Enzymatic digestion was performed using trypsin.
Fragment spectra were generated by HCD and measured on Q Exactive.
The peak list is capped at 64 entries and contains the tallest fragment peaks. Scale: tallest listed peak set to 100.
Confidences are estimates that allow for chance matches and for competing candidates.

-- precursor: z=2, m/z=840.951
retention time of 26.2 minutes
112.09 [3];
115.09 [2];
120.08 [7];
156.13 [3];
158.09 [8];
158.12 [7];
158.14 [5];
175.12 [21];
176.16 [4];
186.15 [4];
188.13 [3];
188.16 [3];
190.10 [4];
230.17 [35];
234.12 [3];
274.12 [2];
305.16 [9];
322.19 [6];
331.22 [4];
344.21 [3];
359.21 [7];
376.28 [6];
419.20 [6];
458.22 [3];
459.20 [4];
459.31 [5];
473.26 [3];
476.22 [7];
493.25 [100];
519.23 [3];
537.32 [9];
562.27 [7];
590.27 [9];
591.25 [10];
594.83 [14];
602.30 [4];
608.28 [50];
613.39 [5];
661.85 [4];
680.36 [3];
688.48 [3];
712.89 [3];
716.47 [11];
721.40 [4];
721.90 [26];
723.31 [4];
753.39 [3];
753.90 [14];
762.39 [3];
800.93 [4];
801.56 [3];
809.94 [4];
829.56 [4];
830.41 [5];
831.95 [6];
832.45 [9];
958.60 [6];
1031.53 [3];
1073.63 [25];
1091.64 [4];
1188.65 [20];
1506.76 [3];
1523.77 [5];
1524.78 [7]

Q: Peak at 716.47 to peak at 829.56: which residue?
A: The spacing comes out at 113.09. That corresponds to leucine or isoleucine (L/I), residue mass 113.08.

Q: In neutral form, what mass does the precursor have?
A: That works out to 1679.887 Da: (m/z − 1.00728) × 2.

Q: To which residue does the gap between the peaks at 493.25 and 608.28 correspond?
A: They sit 115.03 apart, and that matches asparagine (N) with deamidation (residue mass 115.03).

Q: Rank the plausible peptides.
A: {"[TMT6plex]-EK[TMT6plex]IEDN[Deamidated]GNFR": 0.99}

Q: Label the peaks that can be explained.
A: {"175.12": "y1", "322.19": "y2", "493.25": "y4", "608.28": "y5", "723.31": "y6", "661.85": "y9++", "359.21": "b1", "716.47": "b2", "829.56": "b3", "958.60": "b4", "1073.63": "b5", "537.32": "b5++", "1188.65": "b6", "594.83": "b6++", "680.36": "b8++", "753.90": "b9++", "158.09": "y1-NH3", "305.16": "y2-NH3", "419.20": "y3-NH3", "476.22": "y4-NH3", "591.25": "y5-NH3", "331.22": "a1", "688.48": "a2", "801.56": "a3", "831.95": "parent-H2O++", "832.45": "parent-NH3++", "112.09": "Imm-R-NH3", "120.08": "Imm-F", "230.17": "intact tag"}

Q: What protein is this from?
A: Major urinary protein 11 (Mup11, P04938), residues 49 to 58; the same sequence is also encoded elsewhere (other genes: 12).

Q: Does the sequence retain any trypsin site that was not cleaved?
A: 1 missed, following K2.

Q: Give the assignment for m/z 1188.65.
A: That peak, m/z 1188.65, is b6: the first 6 residues (EKIEDN), charge 1+.

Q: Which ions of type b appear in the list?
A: b1, b2, b3, b4, b5, b6, b8 and b9.